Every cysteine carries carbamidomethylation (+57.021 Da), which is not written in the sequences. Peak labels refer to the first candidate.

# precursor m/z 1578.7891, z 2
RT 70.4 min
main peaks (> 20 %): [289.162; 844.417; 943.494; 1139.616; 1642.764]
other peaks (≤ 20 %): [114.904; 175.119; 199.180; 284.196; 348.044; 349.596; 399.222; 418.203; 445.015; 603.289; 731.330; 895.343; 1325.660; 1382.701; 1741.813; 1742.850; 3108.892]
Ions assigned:
* 175.119 = y1
* 199.180 = a2
* 284.196 = b3
* 289.162 = y3
* 399.222 = int IGID
* 418.203 = y4
* 603.289 = y6
* 731.330 = y7
* 844.417 = y8
* 943.494 = y9
* 1139.616 = y11
* 1325.660 = y13
* 1382.701 = y14
* 1642.764 = y16
Best hit: IIGIDLGTTNSCVAVMEGGEPVVIQNAEGGR (90%)
Calculated monoisotopic mass: 3155.5591 Da; Precursor error: +1.4 ppm; Intensity explained: 82%; Cleavages seen: 12 of 30; Observed mass: 3155.564 Da

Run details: The sample: material: cell pellet. Enzymatic digestion was performed using trypsin. Instrument | Q Exactive.